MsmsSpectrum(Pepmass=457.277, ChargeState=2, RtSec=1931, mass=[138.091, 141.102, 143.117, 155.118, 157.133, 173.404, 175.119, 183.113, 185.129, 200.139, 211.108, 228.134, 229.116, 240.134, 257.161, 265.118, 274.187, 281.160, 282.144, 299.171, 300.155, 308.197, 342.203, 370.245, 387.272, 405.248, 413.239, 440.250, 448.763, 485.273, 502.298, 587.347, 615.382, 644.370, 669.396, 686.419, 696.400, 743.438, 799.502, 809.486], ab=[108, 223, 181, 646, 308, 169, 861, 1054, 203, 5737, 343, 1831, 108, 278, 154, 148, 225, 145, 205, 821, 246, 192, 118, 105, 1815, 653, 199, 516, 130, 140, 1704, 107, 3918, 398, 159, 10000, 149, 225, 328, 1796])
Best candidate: NLALDLVR
Chance of being right: 0.99
Modified residues: none; Formula: C40H72N12O12; Explained intensity: 82%; Cleavages seen: 7 of 7; Protein: Fructose-1,6-bisphosphatase (glpX, A0A0D8FX58); Residues whose order the peaks leave open: none
Explained peaks:
- y(1) +R, 175.119
- y(2) +V, 274.187
- y(3) +L, 387.272
- y(4) +D, 502.298
- y(5) +L, 615.382
- y(5)^2+, 308.197
- y(6) +A, 686.419
- y(7) +L, 799.502
- b(2) +NL, 228.134
- b(3) +A, 299.171
- y(2)-17, 257.161
- y(3)-17, 370.245
- y(4)-17, 485.273
- y(6)-17, 669.396
- b(2)-17, 211.108
- b(3)-18, 281.160
- b(3)-17, 282.144
- a(2), 200.139
- p-17^2+, 448.763
- int(LA-28), 157.133
- int(LA), 185.129
- int(ALD), 300.155
- int(LDL), 342.203
- int(LALD), 413.239

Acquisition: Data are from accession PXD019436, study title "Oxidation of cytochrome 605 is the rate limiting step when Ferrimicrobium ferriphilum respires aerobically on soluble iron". In terms of species, the sample is from Ferrimicrobium acidiphilum DSM 19497. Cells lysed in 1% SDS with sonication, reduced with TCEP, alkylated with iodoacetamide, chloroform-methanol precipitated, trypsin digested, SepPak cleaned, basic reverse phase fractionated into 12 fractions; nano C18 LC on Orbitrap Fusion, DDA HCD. Sample details: strain: DSM 19497; material: cells. Proteins were subjected to digestion with trypsin. Instrument = Orbitrap Fusion; fragmentation = HCD.